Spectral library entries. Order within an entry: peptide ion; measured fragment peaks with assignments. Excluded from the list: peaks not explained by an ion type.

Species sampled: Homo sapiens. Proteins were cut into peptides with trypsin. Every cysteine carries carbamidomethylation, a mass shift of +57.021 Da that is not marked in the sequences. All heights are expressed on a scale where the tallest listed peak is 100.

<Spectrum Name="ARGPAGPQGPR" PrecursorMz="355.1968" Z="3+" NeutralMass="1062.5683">
<mz_array>175.120 226.120 272.173 285.167 329.194 425.265 439.242 440.228 453.259 457.255 482.287 510.282 537.280 554.307 611.329</mz_array>
<intensity_array>36 7 5 8 48 15 5 27 14 36 21 100 14 50 10</intensity_array>
<label>"y1" "internal GPA" "y2" "b3" "y3" "a5" "y4-H2O" "y4-NH3" "b5" "y4" "a6" "b6" "y5-NH3" "y5" "y6"</label>
</Spectrum>
Reliability: 99%